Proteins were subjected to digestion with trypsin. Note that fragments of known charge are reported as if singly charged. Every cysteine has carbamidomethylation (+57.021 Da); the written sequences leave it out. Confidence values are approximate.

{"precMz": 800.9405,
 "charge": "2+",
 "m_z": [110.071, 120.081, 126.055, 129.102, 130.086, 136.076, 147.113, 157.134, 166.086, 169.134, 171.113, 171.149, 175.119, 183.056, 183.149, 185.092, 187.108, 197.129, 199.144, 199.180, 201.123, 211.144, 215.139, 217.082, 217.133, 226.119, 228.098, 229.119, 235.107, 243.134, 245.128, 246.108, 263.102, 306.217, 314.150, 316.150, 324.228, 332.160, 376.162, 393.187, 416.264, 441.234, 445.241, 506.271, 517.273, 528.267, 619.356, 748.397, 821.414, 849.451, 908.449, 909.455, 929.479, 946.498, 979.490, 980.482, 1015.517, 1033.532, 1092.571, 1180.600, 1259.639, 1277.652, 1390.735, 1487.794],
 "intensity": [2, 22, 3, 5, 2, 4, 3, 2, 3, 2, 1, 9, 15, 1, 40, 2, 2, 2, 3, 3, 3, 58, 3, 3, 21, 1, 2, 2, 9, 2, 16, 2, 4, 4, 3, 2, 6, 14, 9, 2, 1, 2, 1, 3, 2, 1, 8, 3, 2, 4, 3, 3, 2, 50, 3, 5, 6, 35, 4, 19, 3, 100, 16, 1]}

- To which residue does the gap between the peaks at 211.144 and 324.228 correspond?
  The step is 113.084; leucine or isoleucine (L/I) has residue mass 113.084 and matches it.

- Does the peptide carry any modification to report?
  Yes. What should be reported: dioxidation on W12.

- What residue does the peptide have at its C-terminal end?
  R, arginine.

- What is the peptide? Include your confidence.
  LPLPFSPTELLW[+31.9898]R (prob. 90%)

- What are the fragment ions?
  175.119 -> y(1) +R, 393.187 -> y(2) +W[+31.9898], 506.271 -> y(3) +L, 619.356 -> y(4) +L, 748.397 -> y(5) +E, 849.451 -> y(6) +T, 946.498 -> y(7) +P, 1033.532 -> y(8) +S, 517.273 -> y(8)++, 1180.600 -> y(9) +F, 1277.652 -> y(10) +P, 1390.735 -> y(11) +L, 1487.794 -> y(12) +P, 211.144 -> b(2) +LP, 324.228 -> b(3) +L, 376.162 -> y(2)-NH3, 929.479 -> y(7)-NH3, 1015.517 -> y(8)-H2O, 1259.639 -> y(10)-H2O, 306.217 -> b(3)-H2O, 183.149 -> a(2), 185.092 -> int(SP), 215.139 -> int(EL-CO), 217.133 -> int(PF-CO), 235.107 -> int(FS), 243.134 -> int(EL), 245.128 -> int(PF), 332.160 -> int(LW[+31.9898]), 441.234 -> int(PTEL), 445.241 -> int(LLW[+31.9898]), 120.081 -> F immonium

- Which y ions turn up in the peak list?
  y1, y2, y3, y4, y5, y6, y7, y8, y9, y10, y11 and y12.

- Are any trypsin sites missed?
  No missed cleavages.